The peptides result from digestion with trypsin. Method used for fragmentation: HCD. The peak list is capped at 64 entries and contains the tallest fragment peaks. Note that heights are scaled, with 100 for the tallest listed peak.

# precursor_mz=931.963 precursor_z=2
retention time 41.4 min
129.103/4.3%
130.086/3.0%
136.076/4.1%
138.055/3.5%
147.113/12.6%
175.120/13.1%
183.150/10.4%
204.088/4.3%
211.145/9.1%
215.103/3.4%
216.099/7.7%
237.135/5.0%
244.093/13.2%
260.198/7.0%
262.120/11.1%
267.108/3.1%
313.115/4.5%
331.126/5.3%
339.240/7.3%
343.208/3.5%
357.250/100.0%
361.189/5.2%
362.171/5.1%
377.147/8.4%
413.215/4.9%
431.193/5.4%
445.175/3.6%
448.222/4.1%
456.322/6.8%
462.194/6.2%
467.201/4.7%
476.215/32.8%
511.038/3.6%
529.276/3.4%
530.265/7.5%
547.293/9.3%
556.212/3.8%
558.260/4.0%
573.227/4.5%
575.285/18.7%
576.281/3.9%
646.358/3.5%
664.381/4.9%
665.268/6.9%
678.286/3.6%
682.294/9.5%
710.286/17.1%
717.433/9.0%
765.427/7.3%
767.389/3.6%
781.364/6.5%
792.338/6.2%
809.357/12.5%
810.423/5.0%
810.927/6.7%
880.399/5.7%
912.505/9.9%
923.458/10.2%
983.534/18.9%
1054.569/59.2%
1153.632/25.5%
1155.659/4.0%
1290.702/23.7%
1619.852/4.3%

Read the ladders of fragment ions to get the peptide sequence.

The 2+ precursor ion, m/z 931.963, has neutral mass 1861.911 Da.

y series, C-terminal end first, starting from the mass of water plus a proton (19.018):
y1 175.120: +156.102 = R
y 664.381: +489.261 = unidentified residues
y 765.427: +101.046 = T
y 912.505: +147.078 = F
y 983.534: +71.029 = A
y 1054.569: +71.035 = A
y 1153.632: +99.063 = V
y 1290.702: +137.070 = H
y 1619.852: +329.150 = unidentified residues
End of the y ladder to MH+: 243.07 = a gap that could be D + Q, or E + N

b series | from N-terminus | start H+ (1.007):
b2 244.093: +243.086 = a gap that could be D + Q, or E + N, or G + W
b3 331.126: +87.033 = S
b4 445.175: +114.049 = N
b5 573.227: +128.052 = Q
b6 710.286: +137.059 = H
b7 809.357: +99.071 = V
b8 880.399: +71.042 = A

Putting the steps together: {243.086}SNQHVAAFT{489.261}R. This is not a full sequence.

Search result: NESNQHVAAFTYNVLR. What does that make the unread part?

- NE: calculated 243.086, observed 243.086
- YNVL: calculated 489.259, observed 489.261
Calculated mass 1861.907 Da; observed 1861.911 Da.

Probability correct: 99%
Fragment matches:
1054.569,y9
476.215,b9^2
1153.632,y10
1290.702,y11
983.534,y8
710.286,b6
244.093,b2
175.120,y1
809.357,b7
923.458,prec-NH3^2
912.505,y7
682.294,a6
216.099,a2
765.427,y6
810.927,y14^2+i
781.364,a7
792.338,b7-NH3
880.399,b8
331.126,b3
810.423,y14^2
237.135,int HV
664.381,y5
467.201,int SNQH
313.115,b3-H2O
573.227,b5
1619.852,y14
136.076,immonium Y
445.175,b4